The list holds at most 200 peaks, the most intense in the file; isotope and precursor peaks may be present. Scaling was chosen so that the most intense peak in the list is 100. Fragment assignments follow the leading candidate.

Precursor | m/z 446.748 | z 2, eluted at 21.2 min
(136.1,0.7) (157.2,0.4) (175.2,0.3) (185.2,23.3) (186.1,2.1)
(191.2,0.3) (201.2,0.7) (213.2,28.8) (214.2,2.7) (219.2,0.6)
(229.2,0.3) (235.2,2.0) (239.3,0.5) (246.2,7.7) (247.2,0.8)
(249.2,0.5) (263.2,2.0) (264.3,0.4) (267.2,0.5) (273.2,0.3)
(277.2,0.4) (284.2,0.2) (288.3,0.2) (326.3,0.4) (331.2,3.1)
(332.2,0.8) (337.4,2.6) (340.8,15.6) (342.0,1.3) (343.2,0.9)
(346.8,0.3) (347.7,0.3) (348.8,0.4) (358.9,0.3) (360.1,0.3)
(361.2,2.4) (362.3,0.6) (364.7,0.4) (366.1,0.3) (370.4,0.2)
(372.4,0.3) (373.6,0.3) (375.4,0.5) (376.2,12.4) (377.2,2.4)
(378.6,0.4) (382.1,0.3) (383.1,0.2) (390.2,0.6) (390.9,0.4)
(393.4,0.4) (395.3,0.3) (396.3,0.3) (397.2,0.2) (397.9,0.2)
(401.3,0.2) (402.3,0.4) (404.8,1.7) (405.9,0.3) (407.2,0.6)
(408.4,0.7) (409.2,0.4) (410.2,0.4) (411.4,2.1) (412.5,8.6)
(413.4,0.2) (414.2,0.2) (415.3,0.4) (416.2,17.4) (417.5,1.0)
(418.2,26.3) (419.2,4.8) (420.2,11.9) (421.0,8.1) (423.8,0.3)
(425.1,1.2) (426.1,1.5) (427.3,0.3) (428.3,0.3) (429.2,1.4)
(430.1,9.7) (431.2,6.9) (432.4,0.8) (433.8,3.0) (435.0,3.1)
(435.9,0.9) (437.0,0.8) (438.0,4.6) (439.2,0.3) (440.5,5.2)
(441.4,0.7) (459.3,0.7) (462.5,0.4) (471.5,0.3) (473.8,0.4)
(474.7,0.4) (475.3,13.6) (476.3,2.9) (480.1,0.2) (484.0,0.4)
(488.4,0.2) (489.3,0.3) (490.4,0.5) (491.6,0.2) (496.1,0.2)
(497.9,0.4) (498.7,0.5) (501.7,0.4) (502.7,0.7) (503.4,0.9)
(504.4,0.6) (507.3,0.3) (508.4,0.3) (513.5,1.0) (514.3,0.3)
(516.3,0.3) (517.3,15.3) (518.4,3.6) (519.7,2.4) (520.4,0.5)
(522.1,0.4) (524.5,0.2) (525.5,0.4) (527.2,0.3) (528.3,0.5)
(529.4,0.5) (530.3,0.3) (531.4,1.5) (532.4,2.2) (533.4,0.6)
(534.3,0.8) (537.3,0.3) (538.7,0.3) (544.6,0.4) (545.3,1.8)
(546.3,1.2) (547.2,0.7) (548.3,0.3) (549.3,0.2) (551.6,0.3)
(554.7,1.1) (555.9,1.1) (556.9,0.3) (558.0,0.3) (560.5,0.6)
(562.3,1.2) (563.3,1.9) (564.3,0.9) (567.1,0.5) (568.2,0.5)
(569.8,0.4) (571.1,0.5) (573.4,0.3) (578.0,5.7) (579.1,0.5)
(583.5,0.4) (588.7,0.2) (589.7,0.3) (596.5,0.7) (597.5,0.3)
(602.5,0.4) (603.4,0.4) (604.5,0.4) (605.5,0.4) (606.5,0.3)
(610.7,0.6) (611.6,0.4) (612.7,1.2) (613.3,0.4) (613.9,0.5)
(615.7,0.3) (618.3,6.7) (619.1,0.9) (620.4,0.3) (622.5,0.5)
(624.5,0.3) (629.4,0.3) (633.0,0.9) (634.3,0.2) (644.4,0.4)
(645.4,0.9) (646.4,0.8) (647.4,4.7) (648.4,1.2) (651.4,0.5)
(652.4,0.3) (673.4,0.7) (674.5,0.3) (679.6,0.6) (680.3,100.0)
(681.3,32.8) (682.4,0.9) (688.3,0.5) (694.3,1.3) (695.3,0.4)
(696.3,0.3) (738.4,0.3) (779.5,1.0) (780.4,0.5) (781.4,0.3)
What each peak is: 246.2: y2, 361.2: y3, 418.2: y4, 517.3: y5, 680.3: y6, 340.8: y6++, 213.2: b2, 376.2: b3, 475.3: b4, 532.4: b5, 647.4: b6, 185.2: a2, 362.3: y3 iso1, 377.2: b3 iso1, 419.2: y4 iso1, 476.3: b4 iso1, 518.4: y5 iso1, 533.4: b5 iso1, 648.4: b6 iso1, 681.3: y6 iso1
What it could be: {"LVYVGDAR": "99%"}
Modifications: none
Formula: C40H65N11O12
Order not shown by the fragments: L1-V2, A7-R8

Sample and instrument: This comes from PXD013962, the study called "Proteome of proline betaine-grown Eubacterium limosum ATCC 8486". Derived from Eubacterium limosum. Experimental condition: strain: ATCC 8486; material: cells; medium: defined medium with 50 mM proline betaine; treatment: growth substrate proline betaine. Enzyme used for proteolysis: trypsin. Instrument: Orbitrap Fusion. Low-resolution MS/MS; allow 0.5 m/z on fragment masses.